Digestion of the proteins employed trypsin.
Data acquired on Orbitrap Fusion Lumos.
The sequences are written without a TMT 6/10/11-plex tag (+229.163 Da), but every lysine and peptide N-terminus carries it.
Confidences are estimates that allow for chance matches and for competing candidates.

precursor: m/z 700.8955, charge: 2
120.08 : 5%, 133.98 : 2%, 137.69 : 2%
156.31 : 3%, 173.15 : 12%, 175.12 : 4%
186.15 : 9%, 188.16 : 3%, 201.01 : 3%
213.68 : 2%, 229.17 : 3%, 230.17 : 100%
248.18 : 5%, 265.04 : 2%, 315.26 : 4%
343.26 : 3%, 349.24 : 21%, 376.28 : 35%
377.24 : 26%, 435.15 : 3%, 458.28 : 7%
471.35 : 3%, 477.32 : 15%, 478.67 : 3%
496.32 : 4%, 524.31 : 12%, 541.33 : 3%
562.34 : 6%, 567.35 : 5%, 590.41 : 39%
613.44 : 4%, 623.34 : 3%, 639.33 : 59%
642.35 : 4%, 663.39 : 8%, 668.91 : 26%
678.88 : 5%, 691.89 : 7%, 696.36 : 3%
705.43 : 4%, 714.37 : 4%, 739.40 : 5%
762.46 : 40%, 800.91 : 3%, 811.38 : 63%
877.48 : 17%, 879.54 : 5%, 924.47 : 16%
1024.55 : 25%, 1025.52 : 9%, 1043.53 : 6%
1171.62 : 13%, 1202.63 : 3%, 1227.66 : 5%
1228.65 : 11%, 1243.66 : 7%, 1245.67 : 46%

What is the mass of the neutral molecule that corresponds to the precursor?
1399.776 Da, where the mass equals 2 times (m/z − 1.00728).

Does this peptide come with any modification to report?
None.

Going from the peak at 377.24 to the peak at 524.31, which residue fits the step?
A residue mass of 147.07, that of phenylalanine (F), matches the observed gap of 147.07.

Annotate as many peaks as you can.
{"376.28": "y1 +K", "477.32": "y2 +T", "590.41": "y3 +L", "705.43": "y4 +D", "762.46": "y5 +G", "877.48": "y6 +D", "1024.55": "y7 +F", "377.24": "b1 +F", "524.31": "b2 +F", "639.33": "b3 +D", "696.36": "b4 +G", "811.38": "b5 +D", "924.47": "b6 +L", "1025.52": "b7 +T", "349.24": "a1", "496.32": "a2", "691.89": "prec-H2O 2+", "435.15": "internal FDGD", "120.08": "F immonium", "230.17": "whole tag"}

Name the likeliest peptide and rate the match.
FFDGDLTK
Estimated probability: 99%

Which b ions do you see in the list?
b1, b2, b3, b4, b5, b6 and b7.

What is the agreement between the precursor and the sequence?
Computed m/z 700.8949, giving +0.8 ppm error.